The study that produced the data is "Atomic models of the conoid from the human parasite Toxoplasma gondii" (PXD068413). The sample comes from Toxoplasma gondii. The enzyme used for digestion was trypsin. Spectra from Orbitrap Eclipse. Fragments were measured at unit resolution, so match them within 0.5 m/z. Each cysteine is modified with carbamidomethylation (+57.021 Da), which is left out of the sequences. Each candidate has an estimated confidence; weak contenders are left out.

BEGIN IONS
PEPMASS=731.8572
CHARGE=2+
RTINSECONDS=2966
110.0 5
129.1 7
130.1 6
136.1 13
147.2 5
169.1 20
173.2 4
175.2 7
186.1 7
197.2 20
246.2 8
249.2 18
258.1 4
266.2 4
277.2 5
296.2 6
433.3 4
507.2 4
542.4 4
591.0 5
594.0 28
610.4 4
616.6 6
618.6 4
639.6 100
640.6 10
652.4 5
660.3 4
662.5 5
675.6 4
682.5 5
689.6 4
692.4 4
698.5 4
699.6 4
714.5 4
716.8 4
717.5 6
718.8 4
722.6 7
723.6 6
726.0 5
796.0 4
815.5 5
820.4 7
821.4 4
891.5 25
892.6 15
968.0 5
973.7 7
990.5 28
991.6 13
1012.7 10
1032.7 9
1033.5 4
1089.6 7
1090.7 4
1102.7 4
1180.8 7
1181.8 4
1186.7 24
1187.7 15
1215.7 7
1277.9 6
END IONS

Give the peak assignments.
175.2 (y1), 433.3 (y3), 820.4 (y6), 891.5 (y7), 990.5 (y8), 1089.6 (y9), 1186.7 (y10), 594.0 (y10^2), 277.2 (b2), 1012.7 (b9-H2O), 249.2 (a2), 821.4 (y6 13C), 892.6 (y7 13C), 991.6 (y8 13C), 1090.7 (y9 13C), 1187.7 (y10 13C)

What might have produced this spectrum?
YLPVVAEEEEER
How sure: almost certain, 99%

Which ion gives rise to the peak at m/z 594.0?
That's y10^2 at m/z 594.0, in other words the last 10 residues (PVVAEEEEER), charge 2+.

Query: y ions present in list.
y1, y3, y6, y7, y8, y9 and y10.

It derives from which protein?
Uncharacterized protein (TGME49_251590, S8GA80), residues 716 to 727.